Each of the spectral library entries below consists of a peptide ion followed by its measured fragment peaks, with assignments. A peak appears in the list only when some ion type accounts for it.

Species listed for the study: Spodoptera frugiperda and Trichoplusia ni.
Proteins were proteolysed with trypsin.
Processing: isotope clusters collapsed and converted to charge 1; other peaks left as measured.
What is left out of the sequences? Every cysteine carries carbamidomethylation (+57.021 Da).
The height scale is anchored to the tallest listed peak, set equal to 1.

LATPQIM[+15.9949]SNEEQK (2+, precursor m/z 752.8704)
1219.562|1.000 <y10+>
994.450|0.324 <y8+>
185.129|0.320 <b2+>
1155.568|0.289 <y10-CH4SO+>
226.119|0.246 <int PQ>
157.134|0.173 <a2+>
930.451|0.164 <y8-CH4SO+>
817.371|0.101 <y7-CH4SO+>
275.172|0.087 <y2+>
386.204|0.066 <y3-H2O+>
147.113|0.063 <y1+>
687.312|0.061 <int PQIM[+15.9949]SN>
734.331|0.057 <y6+>
286.174|0.051 <b3+>
129.102|0.033 <y1-H2O+>
Confidence: very high

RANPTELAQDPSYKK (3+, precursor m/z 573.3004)
669.333|1.000 <b6+>
622.356|0.997 <y5+>
522.281|0.339 <b5-H2O+>
936.475|0.273 <y8+>
782.411|0.259 <b7+>
853.457|0.222 <b8+>
848.422|0.185 <y7-NH3+>
1096.535|0.180 <b10+>
865.441|0.175 <y7+>
342.189|0.172 <b3+>
326.164|0.172 <b6-H2O++>
737.386|0.132 <y6+>
1049.562|0.122 <y9+>
136.076|0.108 <Imm-Y>
129.102|0.071 <y1-H2O+>
468.745|0.063 <y8++>
424.717|0.062 <y7-NH3++>
147.113|0.059 <y1+>
540.286|0.053 <b5+>
476.252|0.052 <int PSYK>
641.334|0.050 <a6+>
525.294|0.041 <y4+>
391.716|0.041 <b7++>
315.128|0.039 <int AQD>
292.166|0.038 <int YK>
Confidence: very high

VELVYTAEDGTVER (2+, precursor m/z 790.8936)
1140.518|1.000 <y10+>
977.454|0.482 <y9+>
229.118|0.430 <b2+>
342.202|0.328 <b3+>
876.406|0.277 <y8+>
1239.588|0.238 <y11+>
561.298|0.238 <y5+>
201.123|0.149 <a2+>
805.367|0.132 <y7+>
676.331|0.081 <y6+>
175.119|0.077 <y1+>
185.166|0.048 <int LV-CO>
1122.510|0.038 <y10-H2O+>
136.075|0.035 <Imm-Y>
441.267|0.031 <b4+>
213.160|0.025 <int LV>
243.135|0.023 <int EL>
Confidence: very high

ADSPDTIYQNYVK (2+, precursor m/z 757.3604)
814.410|1.000 <y6+>
1240.622|0.698 <y10+>
1028.539|0.458 <y8+>
1143.567|0.385 <y9+>
927.496|0.361 <y7+>
1222.616|0.196 <y10-H2O+>
136.076|0.194 <Imm-Y>
213.087|0.186 <int PD>
187.071|0.180 <b2+>
314.135|0.180 <int PDT>
523.289|0.172 <y4+>
651.350|0.166 <y5+>
405.217|0.143 <int IYQ>
147.113|0.128 <y1+>
185.092|0.115 <int SP>
292.129|0.110 <int YQ>
282.109|0.104 <int DSP-H2O>
274.102|0.086 <b3+>
296.125|0.080 <int PDT-H2O>
569.226|0.079 <b6-H2O+>
246.181|0.076 <y2+>
300.119|0.074 <int DSP>
157.097|0.068 <int SP-CO>
634.325|0.062 <y5-NH3+>
1309.640|0.057 <y11-H2O+>
Confidence: very high